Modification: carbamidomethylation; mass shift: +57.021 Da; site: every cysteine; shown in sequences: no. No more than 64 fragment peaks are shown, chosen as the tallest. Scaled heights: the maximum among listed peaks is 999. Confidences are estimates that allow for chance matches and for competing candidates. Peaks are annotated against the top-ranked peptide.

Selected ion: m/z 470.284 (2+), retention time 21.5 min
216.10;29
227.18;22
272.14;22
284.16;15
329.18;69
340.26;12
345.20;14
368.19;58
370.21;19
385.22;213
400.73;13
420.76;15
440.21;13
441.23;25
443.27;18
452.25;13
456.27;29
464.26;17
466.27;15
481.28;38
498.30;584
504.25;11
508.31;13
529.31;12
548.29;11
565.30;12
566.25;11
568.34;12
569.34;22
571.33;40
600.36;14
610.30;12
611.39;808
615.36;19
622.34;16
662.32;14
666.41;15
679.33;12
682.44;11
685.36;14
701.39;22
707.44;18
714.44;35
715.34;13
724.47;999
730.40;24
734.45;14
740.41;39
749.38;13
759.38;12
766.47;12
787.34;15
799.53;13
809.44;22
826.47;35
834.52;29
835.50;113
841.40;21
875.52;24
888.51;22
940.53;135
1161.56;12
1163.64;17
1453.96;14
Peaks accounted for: 216.10 -> b2; 227.18 -> internal-LL; 272.14 -> y2; 329.18 -> b3; 340.26 -> internal-LLI; 368.19 -> y3-NH3; 385.22 -> y3; 481.28 -> y4-NH3; 498.30 -> y4; 611.39 -> y5; 707.44 -> y6-NH3; 724.47 -> y6; 834.52 -> y7-H2O; 835.50 -> y7-NH3
Putative peptide: SQLLILD[-18.0106]R
Confidence: 0.85
Cleavages seen: 5 of 7; Observed mass: 938.553 Da; Stretches of unproven order: S1-Q2, D7-R8

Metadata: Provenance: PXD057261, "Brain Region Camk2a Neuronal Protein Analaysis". The origin of the sample is Mus musculus. Recorded for this sample: extract: BONCAT-labelled protein enrichment (DBCO beads). Digestion: trypsin. MS/MS acquired on timsTOF Pro.